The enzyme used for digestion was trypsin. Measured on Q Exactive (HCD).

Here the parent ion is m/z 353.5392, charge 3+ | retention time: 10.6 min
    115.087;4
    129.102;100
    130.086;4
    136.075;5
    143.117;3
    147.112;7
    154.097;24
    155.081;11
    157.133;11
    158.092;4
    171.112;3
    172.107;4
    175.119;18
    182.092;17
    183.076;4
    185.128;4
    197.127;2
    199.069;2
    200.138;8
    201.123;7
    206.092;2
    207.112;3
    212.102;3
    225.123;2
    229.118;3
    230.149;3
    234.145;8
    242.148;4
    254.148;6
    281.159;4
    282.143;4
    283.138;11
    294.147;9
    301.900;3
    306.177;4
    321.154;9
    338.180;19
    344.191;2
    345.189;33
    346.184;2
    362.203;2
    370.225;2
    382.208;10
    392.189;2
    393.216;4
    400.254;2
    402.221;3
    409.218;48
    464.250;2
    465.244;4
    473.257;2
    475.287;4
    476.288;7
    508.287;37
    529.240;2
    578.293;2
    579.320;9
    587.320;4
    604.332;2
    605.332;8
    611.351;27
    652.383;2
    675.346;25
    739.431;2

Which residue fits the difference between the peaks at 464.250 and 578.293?
The peaks are 114.043 apart, matching asparagine (N) with residue mass 114.043.

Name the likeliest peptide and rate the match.
LAAKPNAVM(ox)K
Estimated probability: 0.99

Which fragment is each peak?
{"y1+": 147.112, "y2+": 294.147, "y3+": 393.216, "y4+": 464.250, "y5+": 578.293, "y6+": 675.346, "y6++": 338.180, "y7++": 402.221, "y9++": 473.257, "b2+": 185.128, "y1-H2O+": 129.102, "y1-NH3+": 130.086, "y2-CH4SO+": 230.149, "y4-CH4SO+": 400.254, "y6-CH4SO+": 611.351, "y6-CH4SO++": 306.177, "y7-CH4SO++": 370.225, "a2+": 157.133}

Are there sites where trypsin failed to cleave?
Count: 0.

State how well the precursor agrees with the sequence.
The calculated value is m/z 353.5391, and the resulting error is +0.3 ppm.

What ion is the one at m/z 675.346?
The peak at m/z 675.346 comes from y6+, that is, the last 6 residues (PNAVMK), charge 1+.